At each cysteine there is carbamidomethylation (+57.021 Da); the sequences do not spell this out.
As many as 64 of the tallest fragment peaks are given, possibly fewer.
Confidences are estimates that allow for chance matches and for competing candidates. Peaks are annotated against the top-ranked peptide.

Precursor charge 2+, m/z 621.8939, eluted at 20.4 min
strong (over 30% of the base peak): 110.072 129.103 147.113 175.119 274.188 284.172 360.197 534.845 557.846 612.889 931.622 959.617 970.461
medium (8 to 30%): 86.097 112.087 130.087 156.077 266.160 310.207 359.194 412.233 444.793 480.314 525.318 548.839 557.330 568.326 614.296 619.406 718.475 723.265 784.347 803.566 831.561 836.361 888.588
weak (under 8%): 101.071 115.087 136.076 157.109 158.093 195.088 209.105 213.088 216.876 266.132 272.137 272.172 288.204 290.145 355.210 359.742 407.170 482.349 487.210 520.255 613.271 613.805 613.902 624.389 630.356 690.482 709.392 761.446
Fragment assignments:
y1 147.113
y2 284.172
y3 355.210
y4 412.233
y5 525.318
y6 624.389
y7 761.446
b4 482.349
b5 619.406
b5²⁺ 310.207
b6 718.475
b6²⁺ 359.742
b7 831.561
b8 888.588
b8²⁺ 444.793
b9 959.617
b9²⁺ 480.314
b10²⁺ 548.839
y1-H2O 129.103
y1-NH3 130.087
y2-H2O 266.160
a6 690.482
a7 803.566
a9 931.622
p-H2O²⁺ 612.889
int AH 209.105
immonium L/I 86.097
immonium H 110.072
immonium R-NH3 112.087
Suggested sequence: RVLLHVLGAHK
Certainty: 99%
PTMs: none; Elemental formula: C57H99N19O12; Mass error: +1.0 ppm; Explained intensity: 56%; Bonds covered: 7 of 10; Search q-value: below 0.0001; Protein: Glycosyltransferase 2-like domain-containing protein (FRAAL6262, Q0RCE0); Residues: 142-152; Species: Frankia alni; Measured neutral mass: 1241.773 Da; Residues the ladder does not order: R1-L4

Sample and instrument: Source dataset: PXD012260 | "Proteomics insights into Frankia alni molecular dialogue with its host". The sample was taken from Frankia alni ACN14a. Sample details: strain: ACN14a. Proteins were digested with trypsin. Instrument of acquisition: Q Exactive.